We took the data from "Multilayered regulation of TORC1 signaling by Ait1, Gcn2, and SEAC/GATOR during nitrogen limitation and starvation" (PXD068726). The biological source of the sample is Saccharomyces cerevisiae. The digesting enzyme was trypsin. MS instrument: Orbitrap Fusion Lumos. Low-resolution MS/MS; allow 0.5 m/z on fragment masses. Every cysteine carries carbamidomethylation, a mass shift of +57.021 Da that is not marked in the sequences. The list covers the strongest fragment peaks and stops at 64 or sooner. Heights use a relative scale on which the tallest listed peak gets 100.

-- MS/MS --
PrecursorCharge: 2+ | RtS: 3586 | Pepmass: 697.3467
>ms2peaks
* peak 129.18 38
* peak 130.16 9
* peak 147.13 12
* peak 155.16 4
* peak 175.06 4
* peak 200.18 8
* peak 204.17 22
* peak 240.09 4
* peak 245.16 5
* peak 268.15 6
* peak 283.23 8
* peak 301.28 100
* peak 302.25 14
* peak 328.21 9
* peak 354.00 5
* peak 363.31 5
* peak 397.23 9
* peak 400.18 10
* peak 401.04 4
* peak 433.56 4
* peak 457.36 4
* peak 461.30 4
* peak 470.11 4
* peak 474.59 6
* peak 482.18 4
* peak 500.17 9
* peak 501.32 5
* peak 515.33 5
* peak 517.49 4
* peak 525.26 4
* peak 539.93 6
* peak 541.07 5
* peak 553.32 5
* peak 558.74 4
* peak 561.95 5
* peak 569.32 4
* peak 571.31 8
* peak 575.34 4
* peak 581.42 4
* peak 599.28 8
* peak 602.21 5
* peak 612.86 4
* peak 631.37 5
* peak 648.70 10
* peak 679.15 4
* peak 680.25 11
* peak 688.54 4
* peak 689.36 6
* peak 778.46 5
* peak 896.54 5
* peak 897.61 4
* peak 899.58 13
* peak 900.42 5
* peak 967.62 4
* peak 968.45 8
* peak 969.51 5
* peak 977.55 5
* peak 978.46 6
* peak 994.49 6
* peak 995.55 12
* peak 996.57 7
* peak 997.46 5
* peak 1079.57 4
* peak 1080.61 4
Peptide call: AKQS[+79.9663]PLSSDVPGK - secure
Chemical formula: C56H97N16O23P
Precursor error: +9.9 ppm
Share of listed intensity explained: 57%
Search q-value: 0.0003
Protein match: Probable lipase MIL1 (MIL1, P43564)
Residues: 432-444
Protein's organism: Saccharomyces cerevisiae
Annotated peaks: y1 147.13 | y2 204.17 | y3 301.28 | y4 400.18 | y5 515.33 | y7 689.36 | y9 899.58 | b2 200.18 | b3 328.21 | b9 994.49 | y1-H2O 129.18 | y3-H2O 283.23 | y10-H3PO4 968.45 | y12-H3PO4²⁺ 612.86 | b4-H3PO4 397.23 | b9-H3PO4 896.54 | b10-H3PO4 995.55 | prec-H3PO4²⁺ 648.70 | y9+i 900.42 | y10-H3PO4+i 969.51 | b10-H3PO4+i 996.57